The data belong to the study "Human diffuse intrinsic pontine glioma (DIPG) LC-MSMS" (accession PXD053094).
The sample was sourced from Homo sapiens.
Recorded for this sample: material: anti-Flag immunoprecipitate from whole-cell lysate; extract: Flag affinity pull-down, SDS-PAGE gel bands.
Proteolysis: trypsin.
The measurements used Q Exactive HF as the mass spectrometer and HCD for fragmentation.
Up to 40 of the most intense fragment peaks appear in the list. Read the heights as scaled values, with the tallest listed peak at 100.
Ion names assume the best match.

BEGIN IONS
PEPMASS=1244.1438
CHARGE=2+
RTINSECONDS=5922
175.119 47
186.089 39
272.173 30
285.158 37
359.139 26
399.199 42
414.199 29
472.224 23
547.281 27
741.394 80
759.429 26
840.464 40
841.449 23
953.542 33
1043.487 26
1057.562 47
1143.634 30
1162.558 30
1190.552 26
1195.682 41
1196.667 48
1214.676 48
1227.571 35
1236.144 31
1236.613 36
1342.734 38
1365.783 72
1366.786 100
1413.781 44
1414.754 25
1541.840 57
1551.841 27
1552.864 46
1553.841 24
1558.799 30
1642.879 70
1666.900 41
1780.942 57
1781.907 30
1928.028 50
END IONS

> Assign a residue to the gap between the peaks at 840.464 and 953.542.
Difference 113.078, in line with leucine or isoleucine (L/I) (residue mass 113.084).

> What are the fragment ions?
[(186.089, "b2"), (285.158, "b3"), (399.199, "y3"), (414.199, "b4"), (741.394, "y6"), (840.464, "y7"), (953.542, "y8"), (1162.558, "b20-NH3++"), (1195.682, "y10"), (1365.783, "y12"), (1366.786, "y12 13C"), (1551.841, "y13")]

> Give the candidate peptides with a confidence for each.
1) ANVEFFNNWGIELLVTQLHDK (99%)

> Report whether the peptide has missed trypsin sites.
There are none.

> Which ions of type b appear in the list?
b2, b3 and b4.

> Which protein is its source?
Rapamycin-insensitive companion of mTOR (RICTOR, Q6R327), residues 742 to 762.